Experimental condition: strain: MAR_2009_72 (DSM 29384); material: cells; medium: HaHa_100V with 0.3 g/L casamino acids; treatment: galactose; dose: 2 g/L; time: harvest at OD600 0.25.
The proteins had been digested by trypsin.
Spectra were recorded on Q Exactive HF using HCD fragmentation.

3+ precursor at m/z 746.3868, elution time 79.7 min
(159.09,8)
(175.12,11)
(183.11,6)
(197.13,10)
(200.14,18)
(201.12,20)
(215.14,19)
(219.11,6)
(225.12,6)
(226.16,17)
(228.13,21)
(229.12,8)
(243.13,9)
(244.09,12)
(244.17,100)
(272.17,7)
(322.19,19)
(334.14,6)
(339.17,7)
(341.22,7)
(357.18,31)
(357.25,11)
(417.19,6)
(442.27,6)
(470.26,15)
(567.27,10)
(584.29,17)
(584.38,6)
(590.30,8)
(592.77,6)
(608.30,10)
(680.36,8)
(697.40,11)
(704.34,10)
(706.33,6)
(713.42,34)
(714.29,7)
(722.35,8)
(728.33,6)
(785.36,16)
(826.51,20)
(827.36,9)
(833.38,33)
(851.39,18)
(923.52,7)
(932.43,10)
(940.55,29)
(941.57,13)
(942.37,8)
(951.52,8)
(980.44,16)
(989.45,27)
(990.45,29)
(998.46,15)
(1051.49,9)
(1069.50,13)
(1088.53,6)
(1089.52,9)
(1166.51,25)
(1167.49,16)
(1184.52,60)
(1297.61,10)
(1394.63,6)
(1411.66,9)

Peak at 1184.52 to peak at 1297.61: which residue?
Gap: 113.09 | Match: leucine or isoleucine (L/I) | Residue mass: 113.08

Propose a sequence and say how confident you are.
ELDLHNEFADINIENLIPK
Confidence in the match: 0.99

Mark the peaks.
200.14 is int(IN-CO); 201.12 is int(LD-CO); 215.14 is a2; 219.11 is int(FA); 225.12 is b2-H2O; 226.16 is y2-H2O; 228.13 is int(IN); 229.12 is int(LD); 243.13 is b2; 244.09 is int(NE); 244.17 is y2; 334.14 is int(FAD); 339.17 is int(NIE-H2O); 341.22 is int(INI); 357.18 is int(NIE); 357.25 is y3; 417.19 is b7-H2O 2+; 470.26 is int(INIE); 584.38 is y5; 590.30 is b5-H2O; 592.77 is b10 2+; 608.30 is b5; 704.34 is b6-H2O; 706.33 is b12 2+; 713.42 is y6; 722.35 is b6; 826.51 is y7; 833.38 is b7-H2O; 851.39 is b7; 923.52 is y8-NH3; 940.55 is y8; 980.44 is b8-H2O; 998.46 is b8; 1051.49 is b9-H2O; 1069.50 is b9; 1166.51 is b10-H2O; 1167.49 is b10-NH3; 1184.52 is b10; 1297.61 is b11; 1394.63 is b12-NH3; 1411.66 is b12

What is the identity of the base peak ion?
The m/z 244.17 peak is y2, meaning the last 2 residues (PK), charge 1+.

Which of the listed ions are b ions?
b2, b5, b6, b7, b8, b9, b10, b11 and b12.

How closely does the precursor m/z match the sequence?
Calculated m/z: 746.3865; error: +0.5 ppm.

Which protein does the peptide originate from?
Aspartate kinase (SAMN05192545_0290, A0ABY0U0A1, Maribacter dokdonensis), residues 997 to 1015 (other genes whose proteins hold it: 1).